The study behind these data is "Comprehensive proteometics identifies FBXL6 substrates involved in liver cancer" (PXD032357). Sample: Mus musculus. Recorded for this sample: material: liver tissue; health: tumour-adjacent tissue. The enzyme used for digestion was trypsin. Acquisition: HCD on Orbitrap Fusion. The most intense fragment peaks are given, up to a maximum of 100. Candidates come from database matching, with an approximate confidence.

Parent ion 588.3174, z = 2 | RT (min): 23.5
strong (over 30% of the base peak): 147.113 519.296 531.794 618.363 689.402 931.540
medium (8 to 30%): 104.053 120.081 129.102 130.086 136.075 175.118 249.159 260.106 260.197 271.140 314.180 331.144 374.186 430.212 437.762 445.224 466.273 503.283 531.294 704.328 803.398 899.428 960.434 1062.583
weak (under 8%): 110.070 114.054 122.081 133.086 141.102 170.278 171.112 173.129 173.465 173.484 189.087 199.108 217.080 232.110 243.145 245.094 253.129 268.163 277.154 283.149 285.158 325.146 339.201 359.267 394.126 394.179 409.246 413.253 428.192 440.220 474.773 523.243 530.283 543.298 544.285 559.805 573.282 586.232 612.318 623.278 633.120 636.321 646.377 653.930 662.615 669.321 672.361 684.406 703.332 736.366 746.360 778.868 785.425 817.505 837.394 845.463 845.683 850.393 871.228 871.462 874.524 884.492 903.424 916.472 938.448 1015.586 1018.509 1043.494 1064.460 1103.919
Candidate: (+42.01)-AMK(+114.04)AVC(+57.02)VLK
Confidence: high
Mods: acetylation on the N-terminus, a diglycine remnant of ubiquitin on K3 and carbamidomethylation on C6
Monoisotopic mass: 1174.6202 Da
Precursor mass error: +0.0 ppm
Share of listed intensity explained: 54%
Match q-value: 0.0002
Protein's organism: Mus musculus
Precursor neutral mass: 1174.620 Da
Assigned peaks: 147.11 [y1], 260.20 [y2], 359.27 [y3], 519.30 [y4], 618.36 [y5], 689.40 [y6], 931.54 [y7], 466.27 [y7²⁺], 1062.58 [y8], 531.79 [y8²⁺], 114.05 [b1], 245.09 [b2], 129.10 [y1-H2O], 130.09 [y1-NH3], 171.11 [internal AV], 232.11 [internal VC(+57.02)-CO], 260.11 [internal VC(+57.02)], 314.18 [internal K(+114.04)A], 331.14 [internal AVC(+57.02)], 374.19 [internal MK(+114.04)], 413.25 [internal K(+114.04)AV], 430.21 [internal AVC(+57.02)V], 445.22 [internal MK(+114.04)A], 573.28 [internal K(+114.04)AVC(+57.02)], 104.05 [imm M]